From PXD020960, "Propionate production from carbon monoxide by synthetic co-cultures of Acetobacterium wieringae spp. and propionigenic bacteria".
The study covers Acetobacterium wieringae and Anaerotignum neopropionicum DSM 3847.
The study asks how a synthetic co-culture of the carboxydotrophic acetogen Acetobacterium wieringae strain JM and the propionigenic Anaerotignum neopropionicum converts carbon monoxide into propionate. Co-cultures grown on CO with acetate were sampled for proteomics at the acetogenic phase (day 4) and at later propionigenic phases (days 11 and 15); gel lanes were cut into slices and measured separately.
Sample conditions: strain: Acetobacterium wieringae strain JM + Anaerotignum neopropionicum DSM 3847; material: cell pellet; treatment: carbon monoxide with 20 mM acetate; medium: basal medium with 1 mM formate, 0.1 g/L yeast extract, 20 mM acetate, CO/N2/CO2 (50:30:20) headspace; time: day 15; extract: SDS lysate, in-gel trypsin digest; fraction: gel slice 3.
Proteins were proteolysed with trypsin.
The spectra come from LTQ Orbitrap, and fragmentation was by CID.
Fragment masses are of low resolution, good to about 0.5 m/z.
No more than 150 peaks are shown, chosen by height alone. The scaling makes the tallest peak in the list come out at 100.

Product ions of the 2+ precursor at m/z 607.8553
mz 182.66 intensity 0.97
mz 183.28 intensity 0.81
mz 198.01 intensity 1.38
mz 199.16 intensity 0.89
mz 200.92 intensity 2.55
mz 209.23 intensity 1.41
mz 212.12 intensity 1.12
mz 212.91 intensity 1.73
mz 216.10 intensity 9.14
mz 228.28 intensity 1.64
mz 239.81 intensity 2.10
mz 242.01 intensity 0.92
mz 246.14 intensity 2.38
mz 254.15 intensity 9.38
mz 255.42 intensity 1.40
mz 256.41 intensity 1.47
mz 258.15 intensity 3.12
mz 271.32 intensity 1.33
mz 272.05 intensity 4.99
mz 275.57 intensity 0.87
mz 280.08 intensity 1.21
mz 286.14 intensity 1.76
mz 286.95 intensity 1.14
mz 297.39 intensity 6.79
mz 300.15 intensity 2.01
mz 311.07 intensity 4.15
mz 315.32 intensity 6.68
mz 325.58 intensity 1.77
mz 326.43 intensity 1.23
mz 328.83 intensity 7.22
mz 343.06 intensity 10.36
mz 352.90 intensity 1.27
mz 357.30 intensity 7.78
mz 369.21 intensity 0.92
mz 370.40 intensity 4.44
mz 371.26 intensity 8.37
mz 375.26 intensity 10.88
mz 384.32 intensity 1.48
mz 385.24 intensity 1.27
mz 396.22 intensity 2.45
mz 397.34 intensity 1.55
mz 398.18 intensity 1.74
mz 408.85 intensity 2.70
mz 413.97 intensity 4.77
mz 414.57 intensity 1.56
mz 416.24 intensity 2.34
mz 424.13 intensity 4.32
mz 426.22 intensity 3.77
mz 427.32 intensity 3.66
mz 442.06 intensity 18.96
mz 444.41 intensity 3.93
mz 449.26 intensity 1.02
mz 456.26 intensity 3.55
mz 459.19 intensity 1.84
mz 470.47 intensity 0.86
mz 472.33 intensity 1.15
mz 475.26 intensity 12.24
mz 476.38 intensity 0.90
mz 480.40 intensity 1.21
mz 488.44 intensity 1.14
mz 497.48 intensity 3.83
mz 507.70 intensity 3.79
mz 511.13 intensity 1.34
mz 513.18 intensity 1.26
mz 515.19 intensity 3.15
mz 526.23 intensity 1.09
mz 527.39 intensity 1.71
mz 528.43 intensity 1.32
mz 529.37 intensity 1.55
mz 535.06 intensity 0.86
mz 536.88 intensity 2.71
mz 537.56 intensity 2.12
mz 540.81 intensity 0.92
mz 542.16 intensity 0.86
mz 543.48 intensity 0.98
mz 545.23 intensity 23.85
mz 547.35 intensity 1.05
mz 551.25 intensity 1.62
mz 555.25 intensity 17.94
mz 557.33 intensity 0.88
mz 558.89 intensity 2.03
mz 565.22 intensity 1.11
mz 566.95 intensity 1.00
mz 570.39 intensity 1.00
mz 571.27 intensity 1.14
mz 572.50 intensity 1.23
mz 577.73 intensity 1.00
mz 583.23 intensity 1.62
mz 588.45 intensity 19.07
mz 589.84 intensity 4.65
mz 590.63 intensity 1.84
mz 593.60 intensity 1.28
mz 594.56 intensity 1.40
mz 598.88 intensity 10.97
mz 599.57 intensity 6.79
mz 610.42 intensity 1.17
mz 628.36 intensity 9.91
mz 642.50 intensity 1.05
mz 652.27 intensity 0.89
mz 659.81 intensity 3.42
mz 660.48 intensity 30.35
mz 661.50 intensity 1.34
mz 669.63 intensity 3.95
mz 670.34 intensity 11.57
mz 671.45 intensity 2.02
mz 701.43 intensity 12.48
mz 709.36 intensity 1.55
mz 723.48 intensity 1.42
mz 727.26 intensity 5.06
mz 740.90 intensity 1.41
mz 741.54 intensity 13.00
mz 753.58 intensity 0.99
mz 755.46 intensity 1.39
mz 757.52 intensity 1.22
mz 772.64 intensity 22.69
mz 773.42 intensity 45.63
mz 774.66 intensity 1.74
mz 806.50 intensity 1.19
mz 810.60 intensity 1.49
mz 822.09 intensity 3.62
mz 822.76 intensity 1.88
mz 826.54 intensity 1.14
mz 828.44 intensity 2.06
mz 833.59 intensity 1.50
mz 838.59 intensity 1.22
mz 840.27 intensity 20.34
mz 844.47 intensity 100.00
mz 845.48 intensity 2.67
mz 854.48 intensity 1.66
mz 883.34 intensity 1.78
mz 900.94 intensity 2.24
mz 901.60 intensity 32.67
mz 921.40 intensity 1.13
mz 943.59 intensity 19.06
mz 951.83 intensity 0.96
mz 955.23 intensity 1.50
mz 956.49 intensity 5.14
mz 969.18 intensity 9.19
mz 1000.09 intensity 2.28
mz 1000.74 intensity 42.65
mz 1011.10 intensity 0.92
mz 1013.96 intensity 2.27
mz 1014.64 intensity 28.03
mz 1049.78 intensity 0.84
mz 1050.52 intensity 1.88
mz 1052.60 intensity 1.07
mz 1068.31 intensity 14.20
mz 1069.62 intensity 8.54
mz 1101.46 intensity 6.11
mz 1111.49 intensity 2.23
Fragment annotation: 246.14: y2+ +VK; 375.26: y3+ +E; 545.23: y5+ +GI; 660.48: y6+ +D; 773.42: y7+ +I; 844.47: y8+ +A; 943.59: y9+ +V; 1014.64: y10+ +A; 1101.46: y11+ +S; 272.05: b3+ +ISA; 371.26: b4+ +V; 442.06: b5+ +A; 555.25: b6+ +I; 670.34: b7+ +D; 727.26: b8+ +G; 840.27: b9+ +I; 1068.31: b11+ +EV; 357.30: y3-H2O+; 254.15: b3-H2O+; 424.13: b5-H2O+; 343.06: a4+; 598.88: prec-H2O++; 661.50: y6+ iso1; 671.45: b7+ iso1; 845.48: y8+ iso1
Sequence: ISAVAIDGIEVK (99%)
Mass error: +3.5 ppm | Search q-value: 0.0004